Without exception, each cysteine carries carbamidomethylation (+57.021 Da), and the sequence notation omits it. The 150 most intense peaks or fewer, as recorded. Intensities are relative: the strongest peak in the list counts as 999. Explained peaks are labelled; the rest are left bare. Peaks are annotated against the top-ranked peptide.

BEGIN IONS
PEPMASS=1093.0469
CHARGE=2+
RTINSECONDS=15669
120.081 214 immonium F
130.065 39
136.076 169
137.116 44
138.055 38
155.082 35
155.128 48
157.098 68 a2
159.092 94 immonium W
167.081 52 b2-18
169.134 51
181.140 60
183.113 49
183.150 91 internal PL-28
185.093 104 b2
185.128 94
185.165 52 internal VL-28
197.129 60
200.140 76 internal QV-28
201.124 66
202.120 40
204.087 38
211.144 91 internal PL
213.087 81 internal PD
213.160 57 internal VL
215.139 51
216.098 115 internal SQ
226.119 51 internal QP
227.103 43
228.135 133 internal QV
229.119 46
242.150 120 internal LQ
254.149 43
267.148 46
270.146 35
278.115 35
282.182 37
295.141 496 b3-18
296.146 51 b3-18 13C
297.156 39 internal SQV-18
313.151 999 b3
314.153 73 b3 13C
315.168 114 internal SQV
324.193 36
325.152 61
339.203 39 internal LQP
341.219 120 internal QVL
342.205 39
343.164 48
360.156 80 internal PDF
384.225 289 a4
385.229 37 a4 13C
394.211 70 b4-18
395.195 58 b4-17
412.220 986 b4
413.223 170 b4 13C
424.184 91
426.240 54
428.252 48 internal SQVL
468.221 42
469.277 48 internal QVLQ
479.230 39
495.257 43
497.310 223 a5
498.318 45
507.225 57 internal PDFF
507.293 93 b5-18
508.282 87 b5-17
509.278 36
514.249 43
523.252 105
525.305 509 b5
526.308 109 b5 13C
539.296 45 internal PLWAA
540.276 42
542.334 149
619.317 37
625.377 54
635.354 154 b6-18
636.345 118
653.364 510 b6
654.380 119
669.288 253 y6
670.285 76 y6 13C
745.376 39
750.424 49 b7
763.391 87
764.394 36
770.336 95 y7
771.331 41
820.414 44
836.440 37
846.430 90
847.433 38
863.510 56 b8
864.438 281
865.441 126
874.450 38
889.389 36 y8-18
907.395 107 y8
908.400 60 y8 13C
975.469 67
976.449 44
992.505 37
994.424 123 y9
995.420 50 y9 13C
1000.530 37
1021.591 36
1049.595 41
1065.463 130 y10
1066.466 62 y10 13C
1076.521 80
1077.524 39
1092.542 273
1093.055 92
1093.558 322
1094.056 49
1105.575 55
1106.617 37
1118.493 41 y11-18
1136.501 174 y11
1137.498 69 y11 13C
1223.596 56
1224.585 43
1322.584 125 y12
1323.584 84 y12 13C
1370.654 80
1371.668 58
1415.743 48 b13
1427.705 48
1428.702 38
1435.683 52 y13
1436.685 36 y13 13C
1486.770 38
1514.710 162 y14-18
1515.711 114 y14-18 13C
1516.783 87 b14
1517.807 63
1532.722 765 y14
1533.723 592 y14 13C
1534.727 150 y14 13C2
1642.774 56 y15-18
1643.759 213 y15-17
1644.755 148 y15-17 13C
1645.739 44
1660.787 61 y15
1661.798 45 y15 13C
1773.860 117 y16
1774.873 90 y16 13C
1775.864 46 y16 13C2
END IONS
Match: PSQVLQPLWAASHTPDFFGS
Probability correct: 98%
PTMs: none | Monoisotopic mass: 2184.0640 Da | Matched intensity: 70% | From protein: Integrin alpha-5 (ITGA5, P08648) | Organism: Homo sapiens | Order taken from the database: P1-S2, P15-S20

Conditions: The origin of the sample is Homo sapiens. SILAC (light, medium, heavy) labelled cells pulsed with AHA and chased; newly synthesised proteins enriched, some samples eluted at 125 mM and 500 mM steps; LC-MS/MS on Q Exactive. The sample: strain: RPE-1; material: cells. Note that fragmentation was by HCD.